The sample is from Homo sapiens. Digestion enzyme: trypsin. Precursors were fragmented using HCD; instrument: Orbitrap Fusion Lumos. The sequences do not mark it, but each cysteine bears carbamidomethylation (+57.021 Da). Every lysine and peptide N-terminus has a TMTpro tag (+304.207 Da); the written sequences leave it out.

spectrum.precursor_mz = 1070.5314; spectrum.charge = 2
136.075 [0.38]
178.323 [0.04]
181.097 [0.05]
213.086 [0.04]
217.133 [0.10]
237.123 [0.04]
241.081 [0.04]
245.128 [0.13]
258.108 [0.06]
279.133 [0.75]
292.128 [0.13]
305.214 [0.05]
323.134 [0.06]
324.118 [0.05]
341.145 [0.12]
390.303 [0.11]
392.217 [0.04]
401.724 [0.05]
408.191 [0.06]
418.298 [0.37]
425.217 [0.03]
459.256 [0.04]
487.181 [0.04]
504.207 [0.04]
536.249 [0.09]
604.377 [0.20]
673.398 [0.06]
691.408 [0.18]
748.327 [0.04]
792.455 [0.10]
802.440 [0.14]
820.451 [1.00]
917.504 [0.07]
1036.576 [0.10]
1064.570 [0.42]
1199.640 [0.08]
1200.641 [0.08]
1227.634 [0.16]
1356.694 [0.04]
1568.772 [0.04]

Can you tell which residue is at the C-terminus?
Y = tyrosine.

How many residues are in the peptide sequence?
Length: 14 residues.

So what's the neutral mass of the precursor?
2139.048 Da; that is (m/z − 1.00728) times 2.

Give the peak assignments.
136.08 Imm-Y; 217.13 int PF-CO; 245.13 int PF; 258.11 int QE; 279.13 y2; 292.13 int YQ; 305.21 intact tag; 390.30 a1; 392.22 y3; 408.19 int PFY; 418.30 b1; 536.25 int PFYQ; 604.38 b2; 673.40 b3-H2O; 691.41 b3; 792.46 a4; 802.44 b4-H2O; 820.45 b4; 917.50 b5; 1036.58 a6; 1064.57 b6; 1199.64 a7; 1200.64 a7 M+1; 1227.63 b7

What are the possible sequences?
IWSEPFYQETYLPY 99%

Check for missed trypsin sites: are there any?
No missed cleavages.